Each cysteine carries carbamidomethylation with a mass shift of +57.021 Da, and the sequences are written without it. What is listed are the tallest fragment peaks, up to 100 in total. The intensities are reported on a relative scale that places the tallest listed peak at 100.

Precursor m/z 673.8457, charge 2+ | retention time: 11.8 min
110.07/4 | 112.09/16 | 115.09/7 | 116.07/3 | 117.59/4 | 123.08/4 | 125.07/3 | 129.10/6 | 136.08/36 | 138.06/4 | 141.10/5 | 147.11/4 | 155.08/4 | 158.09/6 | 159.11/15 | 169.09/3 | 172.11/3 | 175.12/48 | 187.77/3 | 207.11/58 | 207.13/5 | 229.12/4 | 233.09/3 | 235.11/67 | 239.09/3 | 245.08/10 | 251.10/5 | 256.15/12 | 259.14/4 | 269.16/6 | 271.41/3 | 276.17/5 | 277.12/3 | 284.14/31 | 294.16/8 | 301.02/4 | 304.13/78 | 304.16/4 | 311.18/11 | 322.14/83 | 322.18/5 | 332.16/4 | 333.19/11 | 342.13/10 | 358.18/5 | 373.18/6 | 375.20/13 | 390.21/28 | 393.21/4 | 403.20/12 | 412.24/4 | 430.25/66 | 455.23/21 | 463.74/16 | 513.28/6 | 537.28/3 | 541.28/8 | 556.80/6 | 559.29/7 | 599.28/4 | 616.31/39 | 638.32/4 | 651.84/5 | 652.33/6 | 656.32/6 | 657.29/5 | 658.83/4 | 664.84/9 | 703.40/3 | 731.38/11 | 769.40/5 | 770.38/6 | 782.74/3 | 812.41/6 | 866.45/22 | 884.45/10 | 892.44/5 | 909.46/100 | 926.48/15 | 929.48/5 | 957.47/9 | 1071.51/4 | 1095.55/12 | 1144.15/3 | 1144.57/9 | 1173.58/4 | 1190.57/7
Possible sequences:
* AYSVPGRPENTR (prob. 99%)
Mass error: +2.2 ppm; Share of listed intensity explained: 65%; Bonds covered: 8 of 11; From protein: Putative Vitamin B12 transporter BtuB (NITMOv2_1830, A0A0K2GBC1); Protein positions: 565-576; Protein's organism: Nitrospira moscoviensis; Neutral mass: 1345.677 Da; Residues whose order the peaks leave open: P5-R7, P8-E9
Marked peaks: 112.09: immonium R-NH3, 136.08: immonium Y, 155.08: internal-PG, 158.09: y1-NH3, 175.12: y1, 207.11: a2, 233.09: internal-YS-H2O, 235.11: b2, 251.10: internal-YS, 259.14: y2-NH3, 276.17: y2, 304.13: b3-H2O, 311.18: internal-PGR, 322.14: b3, 373.18: y3-NH3, 390.21: y3, 403.20: b4-H2O, 455.23: y8-NH3^2+, 463.74: y8^2+, 513.28: y9^2+, 537.28: internal-PGRPE, 556.80: y10^2+, 599.28: y5-NH3, 616.31: y5, 638.32: y11^2+, 664.84: precursor-H2O^2+, 731.38: b7, 812.41: y7-NH3, 909.46: y8-NH3, 926.48: y8, 957.47: b9, 1071.51: b10, 1095.55: y10-NH3

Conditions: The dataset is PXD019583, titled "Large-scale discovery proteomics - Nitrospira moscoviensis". This sample is of Nitrospira moscoviensis origin. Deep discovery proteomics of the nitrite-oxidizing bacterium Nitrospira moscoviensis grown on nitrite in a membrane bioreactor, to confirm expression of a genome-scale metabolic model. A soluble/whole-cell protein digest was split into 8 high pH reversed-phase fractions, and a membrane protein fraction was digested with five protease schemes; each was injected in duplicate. The sample: strain: M-1; genome: NZ_CP011801.1; material: cells; medium: NOB mineral salts medium with nitrite; setting: membrane bioreactor, steady state; extract: membrane protein fraction (DDM solubilised). Digestion protease: trypsin. MS/MS acquired on Q Exactive.